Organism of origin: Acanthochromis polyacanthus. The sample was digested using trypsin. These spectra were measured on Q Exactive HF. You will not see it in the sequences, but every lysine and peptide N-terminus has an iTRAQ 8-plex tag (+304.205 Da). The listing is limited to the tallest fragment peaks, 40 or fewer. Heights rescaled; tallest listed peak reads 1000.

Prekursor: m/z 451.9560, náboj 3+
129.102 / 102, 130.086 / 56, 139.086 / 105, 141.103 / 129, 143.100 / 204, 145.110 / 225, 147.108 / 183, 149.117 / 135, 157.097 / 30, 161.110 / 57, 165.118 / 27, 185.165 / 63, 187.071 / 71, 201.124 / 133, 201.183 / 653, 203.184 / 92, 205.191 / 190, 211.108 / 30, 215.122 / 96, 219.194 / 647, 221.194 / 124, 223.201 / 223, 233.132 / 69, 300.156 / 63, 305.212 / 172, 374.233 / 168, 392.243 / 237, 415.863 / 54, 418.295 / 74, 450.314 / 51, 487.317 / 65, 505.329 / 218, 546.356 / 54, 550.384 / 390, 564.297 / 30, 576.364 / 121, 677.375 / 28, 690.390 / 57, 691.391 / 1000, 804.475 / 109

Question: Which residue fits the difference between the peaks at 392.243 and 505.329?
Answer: The gap equals 113.086 and corresponds to leucine or isoleucine (L/I), which has a residue mass of 113.084.

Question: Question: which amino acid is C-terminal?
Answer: The residue is lysine (K).

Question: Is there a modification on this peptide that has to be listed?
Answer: No modifications to list.

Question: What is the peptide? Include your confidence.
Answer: SLADIVK
Confidence: secure
Alternative assignments: nothing close

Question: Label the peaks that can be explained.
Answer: [(300.16, "internal LAD"), (305.21, "intact tag"), (392.24, "b1"), (487.32, "b2-18"), (505.33, "b2"), (550.38, "y2"), (576.36, "b3"), (691.39, "b4"), (804.48, "b5")]

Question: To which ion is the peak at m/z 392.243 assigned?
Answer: The signal at m/z 392.243 corresponds to b1, namely the first residue (S), charge 1+.

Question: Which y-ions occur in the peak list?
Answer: y2.

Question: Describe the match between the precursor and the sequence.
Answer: The theoretical value, m/z 451.9569, yields a relative error of -2.0 ppm.